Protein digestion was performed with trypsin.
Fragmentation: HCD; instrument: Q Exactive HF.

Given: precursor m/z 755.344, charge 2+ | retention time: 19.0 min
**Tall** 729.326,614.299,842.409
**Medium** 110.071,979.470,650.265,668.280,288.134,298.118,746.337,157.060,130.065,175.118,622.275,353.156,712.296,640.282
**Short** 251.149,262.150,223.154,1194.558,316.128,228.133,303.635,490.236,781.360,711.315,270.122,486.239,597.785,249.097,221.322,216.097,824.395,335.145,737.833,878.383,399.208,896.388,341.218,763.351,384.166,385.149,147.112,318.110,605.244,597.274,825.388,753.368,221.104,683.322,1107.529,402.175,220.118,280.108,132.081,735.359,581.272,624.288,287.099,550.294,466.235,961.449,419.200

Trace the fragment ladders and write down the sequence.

Taking the precursor at m/z 755.344 with its charge of 2+, we get a neutral mass of 1508.673 Da.

y ladder, starting at 19.018 for water plus a proton, read from the C-terminus:
y1 175.118: +156.100 = R
y2 262.150: +87.032 = S
y3 399.208: +137.058 = H
y4 486.239: +87.031 = S
y 614.299: +128.060 = maybe Q, or A + G; order not shown
y 729.326: +115.027 = a mass that would fit D
y 842.409: +113.083 = L/I
y 979.470: +137.061 = H
y 1107.529: +128.059 = Q
y 1194.558: +87.029 = S
From the last y ion up to MH+: 315.12 = maybe E + W; order not shown

b ladder from the N-terminus, baseline proton = 1.007:
b2 316.128: +315.121 = maybe E + W; order not shown
b 668.280: +352.152 = a gap that this step does not resolve
b 781.360: +113.080 = L/I
b 896.388: +115.028 = a mass that would fit D

Together the steps give <315.121>SQHL<115.028><128.060>SHSR, with each open stretch written as its mass. Each L may be isoleucine.

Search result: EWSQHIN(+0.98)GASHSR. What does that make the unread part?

- EW: calculated 315.122, observed 315.121
- N(+0.98): calculated 115.027, observed 115.028
- GA: calculated 128.059, observed 128.060
Calculated mass 1508.676 Da; observed 1508.673 Da.

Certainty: high
Peak annotations: 175.12: y1 +R; 262.15: y2 +S; 399.21: y3 +H; 486.24: y4 +S; 614.30: y6 +GA; 729.33: y7 +N(+0.98); 842.41: y8 +I; 979.47: y9 +H; 490.24: y9++; 1107.53: y10 +Q; 1194.56: y11 +S; 597.79: y11++; 316.13: b2 +EW; 668.28: b5 +SQH; 781.36: b6 +I; 896.39: b7 +N(+0.98); 597.27: y6-NH3; 711.32: y7-H2O; 712.30: y7-NH3; 824.40: y8-H2O; 825.39: y8-NH3; 961.45: y9-H2O; 298.12: b2-H2O; 385.15: b3-H2O; 650.27: b5-H2O; 763.35: b6-H2O; 878.38: b7-H2O; 288.13: a2; 640.28: a5; 753.37: a6; 746.34: precursor-H2O++; 216.10: int SQ; 223.15: int HI-CO; 251.15: int HI; 335.15: int SQH-H2O; 353.16: int SQH; 384.17: int WSQ-H2O; 402.18: int WSQ; 110.07: imm. H